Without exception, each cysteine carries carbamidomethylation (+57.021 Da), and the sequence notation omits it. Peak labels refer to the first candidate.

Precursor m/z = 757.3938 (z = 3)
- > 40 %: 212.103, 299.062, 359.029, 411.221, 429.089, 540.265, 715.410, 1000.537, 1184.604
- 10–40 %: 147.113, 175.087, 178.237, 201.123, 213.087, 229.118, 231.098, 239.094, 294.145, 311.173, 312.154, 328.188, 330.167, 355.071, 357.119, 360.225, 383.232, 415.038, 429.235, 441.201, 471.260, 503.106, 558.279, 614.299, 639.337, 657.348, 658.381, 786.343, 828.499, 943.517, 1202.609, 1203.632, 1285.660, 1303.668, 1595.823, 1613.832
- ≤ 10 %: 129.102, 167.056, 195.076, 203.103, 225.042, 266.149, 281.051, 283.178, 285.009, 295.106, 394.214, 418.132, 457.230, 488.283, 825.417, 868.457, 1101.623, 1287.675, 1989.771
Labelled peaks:
ion	m/z
y1	147.11
y3	360.23
y4	488.28
y7	715.41
y8	828.50
y9	943.52
y10	1000.54
y11	1202.61
y12	1303.67
y15	1613.83
b2	231.10
b3	330.17
b4	429.24
b5	558.28
b6	657.35
y1-H2O	129.10
y4-NH3	471.26
y11-H2O	1184.60
y12-H2O	1285.66
y15-H2O	1595.82
b2-H2O	213.09
b3-H2O	312.15
b4-H2O	411.22
b5-H2O	540.27
b6-H2O	639.34
a2	203.10
int TV	201.12
int PN	212.10
int VE	229.12
int VPN	311.17
int VVE	328.19
int PNVTW[+15.9949]	614.30
Peptide: ETVVEVPNVTW[+15.9949]GDIGGLQNVK
Probability correct: 0.90
Competing matches: none close
Modified residues: oxidation on W11 | Theoretical neutral mass: 2269.1590 Da | Mass error: +0.2 ppm | Backbone bonds with an ion: 14 of 20 | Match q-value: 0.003 | Measured neutral mass: 2269.160 Da | Order not shown by the fragments: E1-T2, P7-V9, G15-L17, N19-V20

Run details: The study's record names Spodoptera frugiperda and Trichoplusia ni. Recorded for this sample: strain: High Five; material: cells; extract: tryptic peptides, high pH reversed-phase prefractionated; method: MaxQuant Andromeda peak list, HCD FTMS. Digested with trypsin. The software merged each recognised isotope cluster into one peak at charge 1.